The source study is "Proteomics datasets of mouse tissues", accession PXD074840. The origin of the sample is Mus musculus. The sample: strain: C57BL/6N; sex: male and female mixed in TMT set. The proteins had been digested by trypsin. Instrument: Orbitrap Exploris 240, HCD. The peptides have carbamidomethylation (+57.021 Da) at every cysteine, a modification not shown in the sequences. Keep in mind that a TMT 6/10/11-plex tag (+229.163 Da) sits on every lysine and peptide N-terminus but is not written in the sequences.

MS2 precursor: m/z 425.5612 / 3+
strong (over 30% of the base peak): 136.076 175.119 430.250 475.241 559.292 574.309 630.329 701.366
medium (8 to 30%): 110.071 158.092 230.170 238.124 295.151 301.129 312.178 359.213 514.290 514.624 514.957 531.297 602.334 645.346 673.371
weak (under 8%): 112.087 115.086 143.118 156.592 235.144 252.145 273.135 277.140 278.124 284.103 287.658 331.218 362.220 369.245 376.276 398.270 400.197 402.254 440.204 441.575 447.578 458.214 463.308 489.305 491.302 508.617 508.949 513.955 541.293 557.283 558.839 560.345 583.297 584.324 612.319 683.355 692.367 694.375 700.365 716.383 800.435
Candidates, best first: {"EAEAAVYHR": "99%"}
Elemental formula: C53[13C]4H88N15[15N]O17 | Intensity explained: 83% | Cleavages seen: 8 of 8 | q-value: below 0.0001 | Taxon: Mus musculus | Precursor neutral mass: 1273.662 Da
Annotation: {"559.292": "b3", "630.329": "b4", "475.241": "y3", "701.366": "b5", "175.119": "y1", "430.250": "b2", "574.309": "y4", "136.076": "imm Y", "312.178": "y2", "645.346": "y5", "359.213": "b1", "110.071": "imm H", "531.297": "a3", "230.170": "cleaved tag", "295.151": "y2-NH3", "301.129": "int. YH", "602.334": "a4", "238.124": "y3²⁺", "158.092": "y1-NH3", "673.371": "a5", "716.383": "y6", "402.254": "a2", "458.214": "y3-NH3", "156.592": "y2²⁺", "683.355": "b5-H2O", "273.135": "int. YH-CO", "800.435": "b6", "612.319": "b4-H2O", "557.283": "y4-NH3", "400.197": "int. VYH", "287.658": "y4²⁺", "331.218": "a1", "112.087": "imm R-NH3"}